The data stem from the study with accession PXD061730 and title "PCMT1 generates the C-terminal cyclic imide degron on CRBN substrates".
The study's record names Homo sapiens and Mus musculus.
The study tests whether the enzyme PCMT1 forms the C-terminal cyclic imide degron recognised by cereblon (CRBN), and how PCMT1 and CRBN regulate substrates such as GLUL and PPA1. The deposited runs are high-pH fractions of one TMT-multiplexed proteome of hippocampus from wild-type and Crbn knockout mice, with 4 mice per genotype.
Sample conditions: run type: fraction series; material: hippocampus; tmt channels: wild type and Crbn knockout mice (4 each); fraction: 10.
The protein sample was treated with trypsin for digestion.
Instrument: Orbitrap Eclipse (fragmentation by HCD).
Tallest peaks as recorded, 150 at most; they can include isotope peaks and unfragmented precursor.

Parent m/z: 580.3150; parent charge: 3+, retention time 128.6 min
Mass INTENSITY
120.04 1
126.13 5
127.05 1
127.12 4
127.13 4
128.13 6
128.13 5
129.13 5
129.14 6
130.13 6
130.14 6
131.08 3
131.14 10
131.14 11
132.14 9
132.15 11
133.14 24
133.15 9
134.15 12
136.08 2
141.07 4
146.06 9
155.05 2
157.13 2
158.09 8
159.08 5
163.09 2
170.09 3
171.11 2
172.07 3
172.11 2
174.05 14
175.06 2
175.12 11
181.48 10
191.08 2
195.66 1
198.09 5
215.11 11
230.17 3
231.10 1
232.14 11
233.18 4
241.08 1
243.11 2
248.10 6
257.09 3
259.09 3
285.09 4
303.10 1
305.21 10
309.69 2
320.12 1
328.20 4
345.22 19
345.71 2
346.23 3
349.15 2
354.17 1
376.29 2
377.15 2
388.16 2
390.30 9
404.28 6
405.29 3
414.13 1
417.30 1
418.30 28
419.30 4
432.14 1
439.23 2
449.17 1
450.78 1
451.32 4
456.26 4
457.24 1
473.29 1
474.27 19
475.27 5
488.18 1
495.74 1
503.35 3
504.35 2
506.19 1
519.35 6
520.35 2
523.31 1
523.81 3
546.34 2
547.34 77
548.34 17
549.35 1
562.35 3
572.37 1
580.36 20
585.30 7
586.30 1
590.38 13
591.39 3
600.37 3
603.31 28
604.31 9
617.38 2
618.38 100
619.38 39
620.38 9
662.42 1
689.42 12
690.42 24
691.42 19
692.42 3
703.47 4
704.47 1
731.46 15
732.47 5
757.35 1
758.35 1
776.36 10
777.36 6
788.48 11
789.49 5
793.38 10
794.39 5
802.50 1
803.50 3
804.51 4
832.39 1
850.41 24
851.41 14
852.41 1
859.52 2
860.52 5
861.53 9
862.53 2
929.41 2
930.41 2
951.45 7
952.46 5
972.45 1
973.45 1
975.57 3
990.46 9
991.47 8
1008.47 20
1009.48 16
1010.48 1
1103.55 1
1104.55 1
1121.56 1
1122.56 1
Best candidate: (tmtpro)-LEALGTGW(kyn)EELGR
Confidence: 0.90
Other contenders: -
Elemental formula: C70[13C]7H124N18[15N]2O25 | Theoretical neutral mass: 1737.9222 Da | Share of listed intensity explained: 77% | Bond coverage: 12 of 12 | Neutral mass: 1737.923 Da
Fragment assignments: {"175.12": "y1", "232.14": "y2", "345.22": "y3", "474.27": "y4", "603.31": "y5", "793.38": "y6", "850.41": "y7", "951.45": "y8", "1008.47": "y9", "1121.56": "y10", "418.30": "b1", "547.34": "b2", "618.38": "b3", "731.46": "b4", "788.48": "b5", "158.09": "y1-NH3", "215.11": "y2-NH3", "328.20": "y3-NH3", "456.26": "y4-H2O", "457.24": "y4-NH3", "585.30": "y5-H2O", "776.36": "y6-NH3", "832.39": "y7-H2O", "990.46": "y9-H2O", "495.74": "y9-H2O^2+", "1103.55": "y10-H2O", "600.37": "b3-H2O", "390.30": "a1", "519.35": "a2", "590.38": "a3", "703.47": "a4", "131.08": "internal GT-CO", "141.07": "internal GT-H2O", "159.08": "internal GT", "171.11": "internal LG", "231.10": "internal EE-CO", "241.08": "internal EE-H2O", "248.10": "internal GW(kyn)", "259.09": "internal EE", "320.12": "internal W(kyn)E", "349.15": "internal TGW(kyn)", "377.15": "internal GW(kyn)E", "449.17": "internal W(kyn)EE", "506.19": "internal GW(kyn)EE", "305.21": "tag ion", "126.13": "reporter", "127.12": "reporter", "127.13": "reporter", "128.13": "reporter", "128.13": "reporter", "129.13": "reporter", "129.14": "reporter", "130.13": "reporter", "130.14": "reporter", "131.14": "reporter", "131.14": "reporter", "132.14": "reporter", "132.15": "reporter", "133.14": "reporter", "133.15": "reporter", "134.15": "reporter", "346.23": "y3 13C", "419.30": "b1 13C", "475.27": "y4 13C", "520.35": "a2 13C", "548.34": "b2 13C", "549.35": "b2 13C2", "586.30": "y5-H2O 13C", "591.39": "a3 13C", "604.31": "y5 13C", "619.38": "b3 13C", "620.38": "b3 13C2", "704.47": "a4 13C", "732.47": "b4 13C", "777.36": "y6-NH3 13C", "789.49": "b5 13C", "794.39": "y6 13C", "851.41": "y7 13C", "852.41": "y7 13C2", "952.46": "y8 13C", "991.47": "y9-H2O 13C", "1009.48": "y9 13C", "1010.48": "y9 13C2", "1104.55": "y10-H2O 13C", "1122.56": "y10 13C"}